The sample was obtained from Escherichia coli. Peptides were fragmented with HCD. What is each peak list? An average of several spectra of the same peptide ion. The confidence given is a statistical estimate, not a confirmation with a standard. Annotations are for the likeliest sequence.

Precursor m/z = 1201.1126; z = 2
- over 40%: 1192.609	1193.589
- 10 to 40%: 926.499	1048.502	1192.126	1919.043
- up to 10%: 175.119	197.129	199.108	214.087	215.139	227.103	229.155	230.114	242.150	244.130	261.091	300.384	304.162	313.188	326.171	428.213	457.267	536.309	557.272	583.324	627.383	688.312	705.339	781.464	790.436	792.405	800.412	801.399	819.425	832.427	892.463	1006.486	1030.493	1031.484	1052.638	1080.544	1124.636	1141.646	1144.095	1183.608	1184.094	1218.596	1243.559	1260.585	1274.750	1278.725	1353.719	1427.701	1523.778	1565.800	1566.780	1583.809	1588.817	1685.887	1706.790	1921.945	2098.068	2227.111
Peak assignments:
175.12 y1
242.15 b2
244.13 int GSV
304.16 y2
313.19 b3
326.17 int LPD
536.31 int PLLPD
557.27 b5-17
688.31 b6-17
705.34 b6
792.41 y14^2
800.41 b7-18
801.40 b7-17
832.43 y7
1030.49 y9-18
1031.48 y9-17
1048.50 y9
1080.54 y19^2
1141.65 b10
1192.61 prec-17^2
1243.56 y11-17
1260.59 y11
1353.72 b12
1565.80 y14-18
1566.78 y14-17
1583.81 y14
2098.07 b19
2227.11 b20
ID: QLAFNMLPLLPDSEGSVREER
Estimated probability: 0.90
Chemical formula: C104H169N29O34S | Theoretical neutral mass: 2400.2107 Da | Protein: USG-1 protein (usg, P08390) | Residues: 194-214